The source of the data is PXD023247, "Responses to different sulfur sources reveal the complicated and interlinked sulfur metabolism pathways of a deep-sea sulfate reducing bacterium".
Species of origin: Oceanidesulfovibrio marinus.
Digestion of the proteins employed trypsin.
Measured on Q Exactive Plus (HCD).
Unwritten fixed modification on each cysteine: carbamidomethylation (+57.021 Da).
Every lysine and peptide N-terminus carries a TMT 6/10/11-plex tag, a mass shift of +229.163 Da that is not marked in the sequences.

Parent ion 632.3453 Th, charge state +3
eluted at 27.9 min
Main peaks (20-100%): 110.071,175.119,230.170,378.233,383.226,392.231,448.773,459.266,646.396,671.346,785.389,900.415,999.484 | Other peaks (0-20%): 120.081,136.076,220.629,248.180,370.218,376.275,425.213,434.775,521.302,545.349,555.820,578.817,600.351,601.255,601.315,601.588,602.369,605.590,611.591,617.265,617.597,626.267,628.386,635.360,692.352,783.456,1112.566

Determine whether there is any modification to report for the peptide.
Modifications to report: none.

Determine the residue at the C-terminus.
Residue: arginine (R).

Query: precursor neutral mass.
In daltons, 1894.014, from (m/z − 1.00728) × 3.

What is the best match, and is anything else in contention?
TTLTHIVDNPDVNAR (99%)

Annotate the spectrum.
110.07,immonium H
175.12,y1
230.17,cleaved tag
383.23,b5-H2O++
392.23,b5++
448.77,b6++
459.27,y4
545.35,b3
555.82,b8++
628.39,b4-H2O
646.40,b4
671.35,y6
783.46,b5
785.39,y7
900.42,y8
999.48,y9
1112.57,y10